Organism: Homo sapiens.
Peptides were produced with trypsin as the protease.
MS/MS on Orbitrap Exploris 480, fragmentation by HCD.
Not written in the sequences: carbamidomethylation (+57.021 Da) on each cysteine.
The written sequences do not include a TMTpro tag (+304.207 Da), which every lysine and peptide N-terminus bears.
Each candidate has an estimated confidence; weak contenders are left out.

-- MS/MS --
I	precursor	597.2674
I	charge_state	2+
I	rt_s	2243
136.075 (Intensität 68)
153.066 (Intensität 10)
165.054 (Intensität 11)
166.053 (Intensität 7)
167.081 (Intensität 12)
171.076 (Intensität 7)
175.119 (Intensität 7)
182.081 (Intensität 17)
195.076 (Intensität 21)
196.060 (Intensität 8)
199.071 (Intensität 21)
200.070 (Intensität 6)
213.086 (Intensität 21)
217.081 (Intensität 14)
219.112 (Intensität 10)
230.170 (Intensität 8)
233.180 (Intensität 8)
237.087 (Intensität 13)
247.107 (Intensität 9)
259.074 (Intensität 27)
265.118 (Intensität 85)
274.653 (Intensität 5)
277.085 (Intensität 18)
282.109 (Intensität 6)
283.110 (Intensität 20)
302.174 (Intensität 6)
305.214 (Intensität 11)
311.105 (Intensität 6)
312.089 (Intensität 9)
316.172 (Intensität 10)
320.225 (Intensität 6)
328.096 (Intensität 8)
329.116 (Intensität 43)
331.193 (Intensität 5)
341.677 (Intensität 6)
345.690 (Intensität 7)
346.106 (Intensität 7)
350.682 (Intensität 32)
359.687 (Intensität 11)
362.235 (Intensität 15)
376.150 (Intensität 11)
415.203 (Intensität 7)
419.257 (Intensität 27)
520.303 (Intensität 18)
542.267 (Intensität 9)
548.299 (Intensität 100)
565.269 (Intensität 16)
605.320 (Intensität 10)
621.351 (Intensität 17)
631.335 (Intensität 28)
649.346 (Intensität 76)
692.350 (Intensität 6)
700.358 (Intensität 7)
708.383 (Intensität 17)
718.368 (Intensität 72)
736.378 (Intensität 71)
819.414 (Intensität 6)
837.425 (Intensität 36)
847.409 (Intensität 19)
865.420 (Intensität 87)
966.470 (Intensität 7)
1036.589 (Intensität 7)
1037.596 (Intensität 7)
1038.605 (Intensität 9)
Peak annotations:
136.075	imm Y
182.081	y1
199.071	int. SE-H2O
217.081	int. SE
259.074	int. EM(ox)-H2O
265.118	y2-CH4SO
277.085	int. EM(ox)
305.214	intact tag
311.105	y2-H2O
329.116	y2
362.235	b1
419.257	b2
520.303	a3
548.299	b3
565.269	p-CH4SO^2+
621.351	a4
631.335	b4-H2O
649.346	b4
708.383	a5
718.368	b5-H2O
736.378	b5
837.425	a6
847.409	b6-H2O
865.420	b6
Rank 1: GGETSEM(ox)Y
Assignment confidence: confident
Molecular formula: C43[13C]7H77N9[15N]2O20S; Calculated monoisotopic mass: 1192.5243 Da; Error: -3.4 ppm; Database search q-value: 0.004; Source protein: Fibrinogen beta chain (FGB, P02675); Protein's organism: Homo sapiens; Precursor neutral mass: 1192.520 Da; Cleavage: one end was not made by the enzyme; Order taken from the database: none